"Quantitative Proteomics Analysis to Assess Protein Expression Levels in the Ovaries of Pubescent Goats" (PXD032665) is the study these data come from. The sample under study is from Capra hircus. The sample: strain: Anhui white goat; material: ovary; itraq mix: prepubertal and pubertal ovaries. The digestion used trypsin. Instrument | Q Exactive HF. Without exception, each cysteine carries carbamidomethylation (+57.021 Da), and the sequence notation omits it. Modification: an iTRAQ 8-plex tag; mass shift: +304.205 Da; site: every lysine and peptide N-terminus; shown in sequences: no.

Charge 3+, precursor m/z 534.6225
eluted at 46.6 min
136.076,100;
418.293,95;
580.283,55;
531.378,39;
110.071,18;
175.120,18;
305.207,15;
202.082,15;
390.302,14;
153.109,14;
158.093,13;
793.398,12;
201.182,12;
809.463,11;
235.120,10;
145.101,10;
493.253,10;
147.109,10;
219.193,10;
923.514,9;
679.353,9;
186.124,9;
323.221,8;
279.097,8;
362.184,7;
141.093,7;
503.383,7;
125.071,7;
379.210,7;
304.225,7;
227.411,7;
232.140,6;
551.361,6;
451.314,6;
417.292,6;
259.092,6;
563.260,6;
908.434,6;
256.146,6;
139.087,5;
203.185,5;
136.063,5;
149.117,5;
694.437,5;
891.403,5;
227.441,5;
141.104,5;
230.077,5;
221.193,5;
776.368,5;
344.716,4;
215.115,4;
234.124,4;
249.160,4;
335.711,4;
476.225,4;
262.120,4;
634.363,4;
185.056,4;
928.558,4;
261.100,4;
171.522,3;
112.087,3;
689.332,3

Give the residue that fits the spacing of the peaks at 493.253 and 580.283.
A residue mass of 87.032, that of serine (S), matches the observed gap of 87.030.

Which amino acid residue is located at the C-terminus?
It is arginine (R).

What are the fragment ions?
- 136.076: imm(Y)
- 418.293: b_1
- 580.283: y_5
- 531.378: b_2
- 175.120: y_1
- 202.082: internal SN
- 390.302: a_1
- 158.093: y_1-NH3
- 793.398: y_7
- 809.463: b_4
- 493.253: y_4
- 923.514: b_5
- 679.353: y_6
- 279.097: internal YN[Deamidated]
- 362.184: y_3-NH3
- 503.383: a_2
- 379.210: y_3
- 232.140: y_2
- 563.260: y_5-NH3
- 908.434: y_8
- 694.437: b_3
- 891.403: y_8-NH3
- 230.077: internal N[Deamidated]N
- 776.368: y_7-NH3
- 215.115: y_2-NH3
- 234.124: internal NF-CO
- 476.225: y_4-NH3
- 262.120: internal NF
- 112.087: imm(R-NH3)

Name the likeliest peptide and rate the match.
* LLYN[Deamidated]NVSNFGR, 99%